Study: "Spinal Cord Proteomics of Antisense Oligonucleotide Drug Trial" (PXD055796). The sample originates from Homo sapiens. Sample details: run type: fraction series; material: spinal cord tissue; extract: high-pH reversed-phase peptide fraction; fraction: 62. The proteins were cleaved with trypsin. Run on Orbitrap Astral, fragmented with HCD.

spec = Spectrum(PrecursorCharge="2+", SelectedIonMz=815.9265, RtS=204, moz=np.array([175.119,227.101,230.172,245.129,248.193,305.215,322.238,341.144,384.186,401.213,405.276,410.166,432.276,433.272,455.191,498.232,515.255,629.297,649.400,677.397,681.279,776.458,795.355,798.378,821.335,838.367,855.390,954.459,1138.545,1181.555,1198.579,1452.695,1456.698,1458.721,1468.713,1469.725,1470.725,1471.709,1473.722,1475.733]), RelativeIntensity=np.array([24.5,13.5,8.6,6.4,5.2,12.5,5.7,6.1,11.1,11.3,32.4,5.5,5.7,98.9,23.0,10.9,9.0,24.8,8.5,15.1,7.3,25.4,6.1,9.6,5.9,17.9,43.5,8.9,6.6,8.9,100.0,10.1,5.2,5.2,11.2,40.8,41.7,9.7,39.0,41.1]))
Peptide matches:
1. (tmtpro)-QPFVPENNPER: 99%
Precursor mass error: -3.1 ppm
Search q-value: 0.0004
Organism: Homo sapiens
Measured neutral mass: 1629.838 Da
Order not shown by the fragments: P2-F3, P5-E6, P9-E10
Marked peaks:
175.119 → y1
227.101 → PE internal
245.129 → PF internal
305.215 → whole tag
341.144 → PEN internal
384.186 → y3-NH3
401.213 → y3
405.276 → a1
433.272 → b1
498.232 → y4-NH3
515.255 → y4
629.297 → y5
649.400 → a3
677.397 → b3
681.279 → PENNPE internal
776.458 → b4
838.367 → y7-NH3
855.390 → y7
954.459 → y8
1181.555 → y10-NH3
1198.579 → y10